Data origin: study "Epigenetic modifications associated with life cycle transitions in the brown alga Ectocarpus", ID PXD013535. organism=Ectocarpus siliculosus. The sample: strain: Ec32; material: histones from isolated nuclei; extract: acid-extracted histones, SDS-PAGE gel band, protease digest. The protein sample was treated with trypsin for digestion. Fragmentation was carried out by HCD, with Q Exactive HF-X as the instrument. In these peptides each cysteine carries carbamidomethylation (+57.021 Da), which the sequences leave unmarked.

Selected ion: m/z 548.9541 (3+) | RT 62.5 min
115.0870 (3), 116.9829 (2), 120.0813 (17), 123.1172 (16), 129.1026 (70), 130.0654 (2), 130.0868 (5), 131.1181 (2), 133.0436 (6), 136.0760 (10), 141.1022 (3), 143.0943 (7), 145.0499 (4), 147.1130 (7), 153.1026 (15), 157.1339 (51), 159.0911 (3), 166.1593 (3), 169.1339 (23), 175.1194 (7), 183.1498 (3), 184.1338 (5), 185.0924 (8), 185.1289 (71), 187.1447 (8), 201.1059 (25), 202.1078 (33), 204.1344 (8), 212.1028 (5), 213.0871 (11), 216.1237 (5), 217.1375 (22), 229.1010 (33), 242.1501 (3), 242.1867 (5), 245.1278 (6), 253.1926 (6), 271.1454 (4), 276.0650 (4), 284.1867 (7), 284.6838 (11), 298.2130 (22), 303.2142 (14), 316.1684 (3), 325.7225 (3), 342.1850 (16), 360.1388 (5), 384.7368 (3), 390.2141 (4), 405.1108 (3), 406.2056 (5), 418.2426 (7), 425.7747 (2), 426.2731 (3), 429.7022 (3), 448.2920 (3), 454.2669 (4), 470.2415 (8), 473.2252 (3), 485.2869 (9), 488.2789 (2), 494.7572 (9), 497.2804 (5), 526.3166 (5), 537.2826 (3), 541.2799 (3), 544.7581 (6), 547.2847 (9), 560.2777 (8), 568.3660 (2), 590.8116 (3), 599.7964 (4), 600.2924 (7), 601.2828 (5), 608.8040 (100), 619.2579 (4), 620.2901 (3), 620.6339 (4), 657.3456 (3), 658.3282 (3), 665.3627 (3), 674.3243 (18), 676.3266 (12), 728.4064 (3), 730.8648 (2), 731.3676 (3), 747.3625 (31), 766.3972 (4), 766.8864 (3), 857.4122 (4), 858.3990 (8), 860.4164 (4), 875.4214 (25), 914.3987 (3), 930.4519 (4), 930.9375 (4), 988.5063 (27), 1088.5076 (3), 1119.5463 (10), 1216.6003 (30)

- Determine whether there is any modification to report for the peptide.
  No modifications to list.

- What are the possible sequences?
  IALMPMLQAEEDRK
Chance of being right: 0.99

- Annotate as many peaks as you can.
  129.10 y1-H2O, 130.09 y1-NH3, 147.11 y1, 157.13 a2, 185.13 b2, 201.11 internal MP-CO, 229.10 internal MP, 242.15 internal LQ, 298.21 b3, 303.21 y2, 316.17 internal ALM, 342.19 internal LMP, 360.14 internal MPM, 418.24 y3, 429.70 y7-NH3 2+, 470.24 internal PMLQ, 473.23 internal LMPM, 494.76 y8 2+, 541.28 internal PMLQA, 547.28 y4, 560.28 y9 2+, 599.80 y10-H2O 2+, 600.29 y10-NH3 2+, 608.80 y10 2+, 657.35 b6, 674.32 y11 2+, 676.33 y5, 730.86 y12 2+, 731.37 y12 2+ isotope, 747.36 y6, 857.41 y7-H2O, 858.40 y7-NH3, 875.42 y7, 988.51 y8, 1119.55 y9, 1216.60 y10